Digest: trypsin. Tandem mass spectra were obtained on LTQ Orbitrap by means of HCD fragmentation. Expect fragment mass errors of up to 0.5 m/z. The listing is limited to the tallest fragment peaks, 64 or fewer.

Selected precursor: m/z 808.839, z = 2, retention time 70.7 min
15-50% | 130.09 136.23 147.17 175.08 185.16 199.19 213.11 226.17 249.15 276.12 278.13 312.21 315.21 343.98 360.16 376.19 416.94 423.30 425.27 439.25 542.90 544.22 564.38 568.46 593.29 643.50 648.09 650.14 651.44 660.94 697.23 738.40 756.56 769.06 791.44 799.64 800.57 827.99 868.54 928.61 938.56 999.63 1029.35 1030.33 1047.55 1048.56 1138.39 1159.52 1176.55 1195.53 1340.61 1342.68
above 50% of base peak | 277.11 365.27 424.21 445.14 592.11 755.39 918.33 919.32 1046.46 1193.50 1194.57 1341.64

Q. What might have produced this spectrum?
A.
1. M(ox)EFFQYYSESNR: 0.99

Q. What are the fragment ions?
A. 175.08 y1 | 376.19 y3 | 592.11 y5 | 755.39 y6 | 918.33 y7 | 1046.46 y8 | 1193.50 y9 | 1340.61 y10 | 277.11 b2 | 424.21 b3 | 738.40 y6-NH3 | 1176.55 y9-NH3 | 249.15 a2 | 136.23 immonium Y | 756.56 y6 isotope | 1047.55 y8 isotope

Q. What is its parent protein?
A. Equilibrative nucleoside transporter 1a (slc29a1a, Q4V9F6), residues 216 to 227.

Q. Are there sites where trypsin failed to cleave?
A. None present.

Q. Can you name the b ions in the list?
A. b2 and b3.

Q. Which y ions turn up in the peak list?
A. y1, y3, y5, y6, y7, y8, y9 and y10.